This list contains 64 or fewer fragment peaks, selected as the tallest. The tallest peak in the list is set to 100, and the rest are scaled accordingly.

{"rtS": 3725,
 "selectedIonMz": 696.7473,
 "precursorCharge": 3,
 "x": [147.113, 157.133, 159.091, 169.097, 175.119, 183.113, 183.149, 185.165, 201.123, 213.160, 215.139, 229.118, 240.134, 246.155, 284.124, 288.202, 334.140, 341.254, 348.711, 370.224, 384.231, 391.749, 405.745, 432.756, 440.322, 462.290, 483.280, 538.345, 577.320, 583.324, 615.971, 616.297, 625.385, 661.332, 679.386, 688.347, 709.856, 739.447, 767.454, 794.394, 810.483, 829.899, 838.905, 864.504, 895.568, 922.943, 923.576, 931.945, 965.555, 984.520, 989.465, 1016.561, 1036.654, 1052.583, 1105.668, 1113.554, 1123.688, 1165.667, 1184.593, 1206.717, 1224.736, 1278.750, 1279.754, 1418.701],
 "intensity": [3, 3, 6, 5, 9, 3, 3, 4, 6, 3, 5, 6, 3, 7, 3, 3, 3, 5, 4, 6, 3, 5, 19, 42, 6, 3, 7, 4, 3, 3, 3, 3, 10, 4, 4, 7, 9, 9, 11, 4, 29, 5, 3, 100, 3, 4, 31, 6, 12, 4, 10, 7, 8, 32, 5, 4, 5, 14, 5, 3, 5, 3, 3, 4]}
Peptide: KVIVGQNALLSTPAASHLIR
Confidence: secure
Could also be: nothing close
PTMs: none
Precursor mass error: -0.7 ppm
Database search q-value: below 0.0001
Stretches of unproven order: K1-I3, G5-N7, H17-L18
Annotated peaks:
int(PA): 169.097
y1+: 175.119
int(LS-H2O): 183.113
int(VI-CO): 185.165
int(LS): 201.123
int(VI): 213.160
int(PAA): 240.134
y2+: 288.202
b3+: 341.254
y6++: 348.711
b7++: 370.224
y7++: 384.231
b8++: 405.745
y8++: 432.756
b4+: 440.322
b9++: 462.290
y9++: 483.280
y4+: 538.345
y5+: 625.385
y6-NH3+: 679.386
b7+: 739.447
y7+: 767.454
b8+: 810.483
y8+: 864.504
a9+: 895.568
b9+: 923.576
y9+: 965.555
b10+: 1036.654
y10+: 1052.583
b11-H2O+: 1105.668
b11+: 1123.688
y11+: 1165.667
b12-H2O+: 1206.717
b12+: 1224.736
y12+: 1278.750
y12+ M+1: 1279.754

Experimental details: The sample was obtained from Paracoccus denitrificans SD1. Sample details: material: cells. Enzyme used for proteolysis: trypsin. Instrument used: Orbitrap Exploris 480. Fragmentation used: HCD.